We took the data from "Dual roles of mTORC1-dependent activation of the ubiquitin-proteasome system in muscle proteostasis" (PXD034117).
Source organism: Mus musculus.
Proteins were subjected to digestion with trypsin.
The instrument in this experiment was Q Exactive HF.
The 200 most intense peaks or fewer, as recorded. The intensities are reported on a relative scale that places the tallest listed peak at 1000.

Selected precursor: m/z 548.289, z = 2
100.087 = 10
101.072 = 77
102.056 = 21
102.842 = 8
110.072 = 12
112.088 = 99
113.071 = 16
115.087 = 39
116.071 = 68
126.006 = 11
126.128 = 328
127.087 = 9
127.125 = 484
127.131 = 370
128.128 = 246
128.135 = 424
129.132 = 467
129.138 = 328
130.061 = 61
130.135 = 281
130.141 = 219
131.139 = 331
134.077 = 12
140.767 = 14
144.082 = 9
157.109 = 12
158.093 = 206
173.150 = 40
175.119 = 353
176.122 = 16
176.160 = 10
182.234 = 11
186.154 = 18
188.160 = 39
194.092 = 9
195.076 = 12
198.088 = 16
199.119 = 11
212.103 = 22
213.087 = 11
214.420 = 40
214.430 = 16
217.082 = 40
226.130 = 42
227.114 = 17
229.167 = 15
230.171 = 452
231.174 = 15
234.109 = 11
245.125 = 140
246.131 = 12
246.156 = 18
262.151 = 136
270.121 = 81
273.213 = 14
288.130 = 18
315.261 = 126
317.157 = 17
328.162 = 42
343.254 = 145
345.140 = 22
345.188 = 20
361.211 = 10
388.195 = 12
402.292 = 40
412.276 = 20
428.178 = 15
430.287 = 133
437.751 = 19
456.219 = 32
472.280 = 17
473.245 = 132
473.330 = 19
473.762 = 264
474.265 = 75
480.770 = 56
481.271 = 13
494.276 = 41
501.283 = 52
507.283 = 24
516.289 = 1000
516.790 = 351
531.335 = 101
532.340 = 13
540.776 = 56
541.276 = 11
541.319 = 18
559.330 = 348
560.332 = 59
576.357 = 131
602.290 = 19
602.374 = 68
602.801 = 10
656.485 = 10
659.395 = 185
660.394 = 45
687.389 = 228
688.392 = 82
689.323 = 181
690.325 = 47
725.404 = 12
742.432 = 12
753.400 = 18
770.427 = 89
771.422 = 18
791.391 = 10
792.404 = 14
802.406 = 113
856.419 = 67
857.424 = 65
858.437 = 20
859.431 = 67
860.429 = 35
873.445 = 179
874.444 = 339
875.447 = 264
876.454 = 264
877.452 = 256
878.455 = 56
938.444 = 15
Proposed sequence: [+229.1629]-LSEQM[+15.9949]SR [almost certain]
Elemental formula: C41[13C]4H79N12[15N]O16S
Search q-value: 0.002
Protein match: Protein-cysteine N-palmitoyltransferase HHAT-like protein (Hhatl, Q9D1G3)
Protein positions: 418-424
Species: Mus musculus
Stretches of unproven order: none
Peak assignments: 516.29 (parent-CH4SO(2+)), 127.13 (tag reporter), 129.13 (tag reporter), 230.17 (cleaved tag), 128.14 (tag reporter), 127.13 (tag reporter), 175.12 (y1), 516.79 (parent-CH4SO(2+)+i), 559.33 (b3), 131.14 (tag reporter), 129.14 (tag reporter), 126.13 (tag reporter), 130.14 (tag reporter), 128.13 (tag reporter), 687.39 (b4), 130.14 (tag reporter), 158.09 (y1-NH3), 659.40 (a4), 689.32 (y6-CH4SO), 343.25 (b1), 245.13 (y2-NH3), 262.15 (y2), 430.29 (b2), 473.25 (y4-CH4SO), 315.26 (a1), 531.34 (a3), 112.09 (R-NH3 immonium), 770.43 (b5-CH4SO), 688.39 (b4+i), 101.07 (Q immonium), 560.33 (b3+i), 690.33 (y6-CH4SO+i), 660.39 (a4+i), 402.29 (a2), 345.14 (internal-SEQ), 102.06 (E immonium), 412.28 (b2-H2O), 345.19 (y3-CH4SO), 602.29 (y5-CH4SO), 541.32 (b3-H2O), 176.12 (y1+i), 231.17 (cleaved tag+i), 532.34 (a3+i), 157.11 (y1-H2O), 246.13 (y2-NH3+i)